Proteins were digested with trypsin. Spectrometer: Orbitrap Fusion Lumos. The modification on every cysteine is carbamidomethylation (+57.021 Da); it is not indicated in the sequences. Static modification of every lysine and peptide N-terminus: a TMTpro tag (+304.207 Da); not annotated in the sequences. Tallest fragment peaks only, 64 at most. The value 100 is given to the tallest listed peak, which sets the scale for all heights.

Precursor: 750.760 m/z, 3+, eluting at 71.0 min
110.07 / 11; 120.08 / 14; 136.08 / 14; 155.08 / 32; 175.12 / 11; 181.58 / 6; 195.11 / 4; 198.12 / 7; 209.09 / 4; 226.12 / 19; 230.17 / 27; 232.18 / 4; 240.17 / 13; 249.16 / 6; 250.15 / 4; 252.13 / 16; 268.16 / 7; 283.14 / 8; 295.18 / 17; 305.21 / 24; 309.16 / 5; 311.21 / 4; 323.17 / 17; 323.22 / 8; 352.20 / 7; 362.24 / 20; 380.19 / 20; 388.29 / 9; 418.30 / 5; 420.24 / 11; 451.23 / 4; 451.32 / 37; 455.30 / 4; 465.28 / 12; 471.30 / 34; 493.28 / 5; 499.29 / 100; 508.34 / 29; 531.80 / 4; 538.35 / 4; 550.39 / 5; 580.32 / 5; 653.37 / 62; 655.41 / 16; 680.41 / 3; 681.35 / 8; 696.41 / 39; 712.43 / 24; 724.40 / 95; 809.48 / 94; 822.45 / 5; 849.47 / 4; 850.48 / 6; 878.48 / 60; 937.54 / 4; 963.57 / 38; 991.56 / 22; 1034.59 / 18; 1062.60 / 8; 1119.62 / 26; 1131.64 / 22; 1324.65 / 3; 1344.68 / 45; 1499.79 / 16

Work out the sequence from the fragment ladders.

The neutral mass calculated from the precursor m/z 750.760 and charge 3+ is 2249.258 Da.

With water plus a proton (19.018) as the starting point, the y ladder from the C-terminus reads:
y1 451.32: +432.30 = K(+304.21)
y2 508.34: +57.02 = G
y3 655.41: +147.07 = F
y4 712.43: +57.02 = G
y5 809.48: +97.05 = P
y? 937.54: +128.06 = maybe Q, or A + G; order not shown
y? 1034.59: +97.05 = P
y? 1131.64: +97.05 = P
Difference between MH+ and the last y ion: 1118.63 = residues not identified by this step

b ions, from the N-terminus, starting at a proton (1.007):
b1 362.24: +361.23 = G with the terminal +304.21
b2 499.29: +137.05 = H
b4 653.37: +154.08 = maybe G + P; order not shown
b5 724.40: +71.03 = A
b7 878.48: +154.08 = maybe G + P; order not shown
b8 991.56: +113.08 = L/I
b9 1062.60: +71.04 = A
b10 1119.62: +57.02 = G

Combined: GH[154.08]A[154.08]LAGPP[128.06]PGFGK. These steps give only the mass of each gap. Read L as L or I.

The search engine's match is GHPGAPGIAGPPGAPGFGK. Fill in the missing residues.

154.08 Da is PG, whose residues add up to 154.074.
154.08 Da is PG, whose residues add up to 154.074.
128.06 Da is GA, whose residues add up to 128.059.
The whole peptide comes to 2249.257 Da, against 2249.258 measured.

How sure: 99%
Fragment annotation: {"b2": 499.29, "b5": 724.40, "y5": 809.48, "b4": 653.37, "b7": 878.48, "a5": 696.41, "a8": 963.57, "y1": 451.32, "a2": 471.30, "internal-PG": 155.08, "y2": 508.34, "b10": 1119.62, "y4": 712.43, "cleaved tag": 305.21, "b8": 991.56, "y9": 1131.64, "internal-PGAPG": 380.19, "b1": 362.24, "internal-PGA": 226.12, "y8": 1034.59, "internal-PGAP": 323.17, "internal-GPP": 252.13, "y3": 655.41, "immonium F": 120.08, "immonium H": 110.07, "b9": 1062.60, "internal-GAPG": 283.14, "a7": 850.48, "internal-PGAPGI": 493.28, "internal-GPPG": 309.16, "b9(2+)": 531.80, "internal-PP": 195.11, "y7": 937.54, "b2(2+)": 250.15}